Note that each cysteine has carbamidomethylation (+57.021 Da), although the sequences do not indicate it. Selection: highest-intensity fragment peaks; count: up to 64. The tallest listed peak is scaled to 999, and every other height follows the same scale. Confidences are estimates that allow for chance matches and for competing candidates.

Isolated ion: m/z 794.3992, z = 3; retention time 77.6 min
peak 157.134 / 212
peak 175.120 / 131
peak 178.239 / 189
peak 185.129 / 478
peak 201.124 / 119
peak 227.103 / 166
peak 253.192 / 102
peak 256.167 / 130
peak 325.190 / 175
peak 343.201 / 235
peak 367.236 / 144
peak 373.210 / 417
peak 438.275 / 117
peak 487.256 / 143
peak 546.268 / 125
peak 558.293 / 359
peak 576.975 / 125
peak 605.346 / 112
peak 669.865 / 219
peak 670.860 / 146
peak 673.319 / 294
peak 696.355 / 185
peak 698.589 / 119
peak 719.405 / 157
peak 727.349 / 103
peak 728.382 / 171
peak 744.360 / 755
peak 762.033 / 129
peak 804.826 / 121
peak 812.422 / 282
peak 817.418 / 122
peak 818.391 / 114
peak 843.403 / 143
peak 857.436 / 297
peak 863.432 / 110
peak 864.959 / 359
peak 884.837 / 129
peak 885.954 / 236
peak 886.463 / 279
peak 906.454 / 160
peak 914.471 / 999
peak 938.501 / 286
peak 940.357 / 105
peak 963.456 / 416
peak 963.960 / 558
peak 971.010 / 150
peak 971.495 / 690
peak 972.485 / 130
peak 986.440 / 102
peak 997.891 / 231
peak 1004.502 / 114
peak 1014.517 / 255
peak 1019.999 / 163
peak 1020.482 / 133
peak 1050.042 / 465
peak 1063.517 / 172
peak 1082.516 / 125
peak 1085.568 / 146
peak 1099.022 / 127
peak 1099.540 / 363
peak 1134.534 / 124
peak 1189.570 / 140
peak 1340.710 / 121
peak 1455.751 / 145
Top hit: LAASLGFS(+79.97)VDKLQNIADANPEK
Reliability: very high
Formula: C101H166N27O37P | Monoisotopic mass: 2380.1676 Da | Mass error: +3.4 ppm | Bond coverage: 15 of 21 | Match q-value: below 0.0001 | Protein match: Lysosomal-trafficking regulator (Lyst, P97412) | Organism: Mus musculus | Order taken from the database: G6-V9, K11-L12, P20-K22
Matched peaks: 157.134 = a2+ | 185.129 = b2+ | 201.124 = SL internal | 227.103 = PE internal | 256.167 = b3+ | 325.190 = b4-H2O+ | 343.201 = b4+ | 373.210 = y3+ | 438.275 = b5-H2O+ | 487.256 = y4+ | 558.293 = y5+ | 670.860 = y12++ | 673.319 = y6+ | 728.382 = y13++ | 744.360 = y7+ | 812.422 = y15-H3PO4++ | 857.436 = y8+ | 885.954 = y16-H3PO4++ | 886.463 = y16-H3PO4++ iso1 | 914.471 = y17-H3PO4++ | 963.456 = y17++ | 963.960 = y17++ iso1 | 971.010 = y18-H3PO4++ | 971.495 = y9+ | 1014.517 = y19-H3PO4++ | 1019.999 = y18++ | 1050.042 = y20-H3PO4++ | 1063.517 = y19++ | 1082.516 = y10-NH3+ | 1085.568 = y21-H3PO4++ | 1099.022 = y20++ | 1099.540 = y10+ | 1134.534 = y21++ | 1340.710 = y12+ | 1455.751 = y13+

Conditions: Sample source (organism): Mus musculus. Recorded for this sample: strain: C57; material: sensorimotor cortex homogenate; treatment: alpha-synuclein preformed fibrils; time: 3 months post-injection; extract: phosphopeptide enrichment (PolyMAC). Digestion enzyme: trypsin. Instrument: Orbitrap Fusion Lumos (fragmentation by HCD).